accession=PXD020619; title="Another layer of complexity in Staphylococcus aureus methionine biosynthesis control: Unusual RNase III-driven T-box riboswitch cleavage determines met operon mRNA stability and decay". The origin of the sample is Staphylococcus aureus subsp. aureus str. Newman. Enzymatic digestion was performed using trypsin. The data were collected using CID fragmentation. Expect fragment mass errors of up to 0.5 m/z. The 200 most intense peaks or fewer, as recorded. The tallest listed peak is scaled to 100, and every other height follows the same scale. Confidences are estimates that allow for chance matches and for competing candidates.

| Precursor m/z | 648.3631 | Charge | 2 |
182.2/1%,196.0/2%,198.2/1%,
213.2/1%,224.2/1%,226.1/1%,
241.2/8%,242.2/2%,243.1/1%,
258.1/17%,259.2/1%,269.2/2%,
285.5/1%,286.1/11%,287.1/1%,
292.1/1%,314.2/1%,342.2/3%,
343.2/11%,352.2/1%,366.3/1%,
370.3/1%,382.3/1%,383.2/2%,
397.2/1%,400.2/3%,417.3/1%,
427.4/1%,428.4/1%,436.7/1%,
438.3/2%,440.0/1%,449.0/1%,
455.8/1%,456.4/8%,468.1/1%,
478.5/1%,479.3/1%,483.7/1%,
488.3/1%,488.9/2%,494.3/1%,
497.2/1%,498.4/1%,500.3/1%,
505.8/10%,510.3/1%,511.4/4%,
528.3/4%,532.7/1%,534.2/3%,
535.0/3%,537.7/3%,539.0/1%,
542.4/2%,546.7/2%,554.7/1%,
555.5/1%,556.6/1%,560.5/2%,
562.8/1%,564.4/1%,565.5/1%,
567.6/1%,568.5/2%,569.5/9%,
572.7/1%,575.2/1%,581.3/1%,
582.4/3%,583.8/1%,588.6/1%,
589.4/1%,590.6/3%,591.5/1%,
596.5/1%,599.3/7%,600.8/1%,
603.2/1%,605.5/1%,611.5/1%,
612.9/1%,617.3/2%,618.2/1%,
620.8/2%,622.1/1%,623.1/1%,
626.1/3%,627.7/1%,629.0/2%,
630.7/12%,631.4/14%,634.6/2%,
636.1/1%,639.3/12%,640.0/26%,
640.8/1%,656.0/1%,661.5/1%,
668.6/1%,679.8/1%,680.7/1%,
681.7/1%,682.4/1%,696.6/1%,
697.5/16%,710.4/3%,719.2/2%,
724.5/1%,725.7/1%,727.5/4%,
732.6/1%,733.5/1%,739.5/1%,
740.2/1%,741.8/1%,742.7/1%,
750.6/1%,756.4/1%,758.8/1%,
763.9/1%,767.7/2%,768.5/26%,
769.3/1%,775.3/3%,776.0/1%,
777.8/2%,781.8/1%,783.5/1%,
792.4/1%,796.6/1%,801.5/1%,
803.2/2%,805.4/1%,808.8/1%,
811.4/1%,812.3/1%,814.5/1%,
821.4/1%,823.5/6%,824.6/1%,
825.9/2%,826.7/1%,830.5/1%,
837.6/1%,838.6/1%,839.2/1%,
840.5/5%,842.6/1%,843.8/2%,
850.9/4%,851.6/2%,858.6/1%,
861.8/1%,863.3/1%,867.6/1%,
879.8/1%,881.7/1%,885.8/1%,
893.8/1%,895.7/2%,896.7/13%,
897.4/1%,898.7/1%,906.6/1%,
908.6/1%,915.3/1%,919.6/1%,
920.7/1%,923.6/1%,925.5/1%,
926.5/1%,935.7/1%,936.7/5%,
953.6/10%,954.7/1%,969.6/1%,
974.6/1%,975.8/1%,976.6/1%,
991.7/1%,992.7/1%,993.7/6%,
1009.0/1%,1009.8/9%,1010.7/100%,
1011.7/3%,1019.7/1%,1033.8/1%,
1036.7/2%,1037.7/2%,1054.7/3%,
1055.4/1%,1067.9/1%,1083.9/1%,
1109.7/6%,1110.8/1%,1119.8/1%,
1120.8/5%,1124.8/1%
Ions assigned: 1010.7 is y9+; 768.5 is y7+; 258.1 is a2+; 697.5 is y6+; 896.7 is y8+; 639.3 is precursor-H2O++; 343.2 is y3+; 286.1 is b2+; 505.8 is y9++; 953.6 is b8+; 569.5 is y5+; 456.4 is y4+; 599.3 is b5+; 1109.7 is y10+; 993.7 is y9-NH3+; 823.5 is b7-NH3+; 936.7 is b8-NH3+; 840.5 is b7+; 528.3 is b4+; 511.4 is b4-NH3+; 727.5 is b6+; 400.2 is b3+; 582.4 is b5-NH3+; 1054.7 is b9+; 1011.7 is y9+ iso1; 710.4 is b6-NH3+; 1036.7 is b9-H2O+; 1037.7 is b9-H2O+ iso1; 1110.8 is y10+ iso1; 824.6 is b7-NH3+ iso1; 954.7 is b8+ iso1
Best match: WVNQAQLLTSK[Label:13C(6)15N(2)]
P(correct): 0.99
Modifications: a heavy SILAC label on K11
Molecular formula: C52[13C]6H94N14[15N]2O17
Monoisotopic mass: 1294.7125 Da
Error: -0.6 ppm
Explained intensity: 56%
Bond coverage: 9 of 10
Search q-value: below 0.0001
Precursor neutral mass: 1294.712 Da
Residues the ladder does not order: S10-K11